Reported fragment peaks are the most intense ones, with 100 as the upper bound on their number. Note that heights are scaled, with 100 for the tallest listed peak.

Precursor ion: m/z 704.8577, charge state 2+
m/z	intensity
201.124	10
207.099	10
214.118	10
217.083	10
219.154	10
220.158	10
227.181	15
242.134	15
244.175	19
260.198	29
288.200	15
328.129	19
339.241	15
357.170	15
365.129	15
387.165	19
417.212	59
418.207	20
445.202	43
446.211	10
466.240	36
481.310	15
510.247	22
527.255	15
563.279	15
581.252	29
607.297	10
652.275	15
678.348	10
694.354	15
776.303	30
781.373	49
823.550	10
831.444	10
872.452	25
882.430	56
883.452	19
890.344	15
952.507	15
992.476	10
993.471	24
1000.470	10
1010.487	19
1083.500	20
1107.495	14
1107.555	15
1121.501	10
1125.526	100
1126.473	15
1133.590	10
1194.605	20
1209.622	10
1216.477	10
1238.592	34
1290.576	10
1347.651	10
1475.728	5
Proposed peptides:
#1 GIIDQTSLDQYR (confidence 99%)
PTMs: none
Monoisotopic mass: 1407.6994 Da
Intensity explained: 34%
Bond coverage: 7 of 11
Neutral mass: 1407.701 Da
Stretches of unproven order: G1-I2, L8-D9, Q10-R12
Explained peaks:
- y3, 466.240
- y5, 694.354
- y6, 781.373
- y7, 882.430
- y8, 1010.487
- y9, 1125.526
- y10, 1238.592
- y8-18, 992.476
- y8-17, 993.471
- y9-18, 1107.495
- b5-17, 510.247

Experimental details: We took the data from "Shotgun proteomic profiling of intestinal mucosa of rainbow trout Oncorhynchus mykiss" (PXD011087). Organism: Oncorhynchus mykiss. Proteolysis was carried out with trypsin. Acquisition instrument: TripleTOF 5600.